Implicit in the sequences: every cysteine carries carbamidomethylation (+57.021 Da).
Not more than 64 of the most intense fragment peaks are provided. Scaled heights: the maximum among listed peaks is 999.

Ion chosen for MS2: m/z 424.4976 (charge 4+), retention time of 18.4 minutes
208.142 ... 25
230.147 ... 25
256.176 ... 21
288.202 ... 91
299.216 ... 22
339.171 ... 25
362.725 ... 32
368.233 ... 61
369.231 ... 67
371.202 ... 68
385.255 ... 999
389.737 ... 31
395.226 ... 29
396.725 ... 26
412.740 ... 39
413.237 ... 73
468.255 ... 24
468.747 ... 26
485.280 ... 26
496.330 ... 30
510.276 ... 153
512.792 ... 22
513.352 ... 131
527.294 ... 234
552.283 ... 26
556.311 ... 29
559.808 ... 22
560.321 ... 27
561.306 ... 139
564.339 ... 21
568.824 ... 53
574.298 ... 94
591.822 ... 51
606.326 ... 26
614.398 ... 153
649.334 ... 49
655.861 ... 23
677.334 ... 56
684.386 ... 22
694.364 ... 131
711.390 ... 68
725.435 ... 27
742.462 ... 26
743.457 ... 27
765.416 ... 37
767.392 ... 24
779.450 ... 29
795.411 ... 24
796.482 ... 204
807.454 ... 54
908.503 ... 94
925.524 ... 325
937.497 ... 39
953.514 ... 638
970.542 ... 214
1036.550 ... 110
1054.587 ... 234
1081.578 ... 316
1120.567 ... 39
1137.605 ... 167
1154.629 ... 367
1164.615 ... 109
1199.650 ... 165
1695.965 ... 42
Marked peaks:
mz,ion
288.202,y2
385.255,y3
513.352,y4
614.398,y5
742.462,y6
256.176,b2
371.202,b3
711.390,b6
412.740,b7++
953.514,b8
1081.578,b9
655.861,b11++
368.233,y3-NH3
725.435,y6-NH3
362.725,y6-H2O++
1054.587,y9-NH3
510.276,b4-NH3
694.364,b6-NH3
468.255,b8-H2O++
468.747,b8-NH3++
1164.615,b10-H2O
925.524,a8
230.147,int TK
Call: RVDRPSLEQTKPIR
Conf.: 99%
Elemental formula: C72H127N25O22
Mass error: +1.5 ppm
Bonds covered: 9 of 13
Order not fixed by the main ion series: R1-V2, R4-S6, I13-R14

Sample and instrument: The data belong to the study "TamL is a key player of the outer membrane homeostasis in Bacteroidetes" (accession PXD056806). The analysed material came from Flavobacterium johnsoniae. Proteins were cut into peptides with trypsin. The instrument used was timsTOF Pro.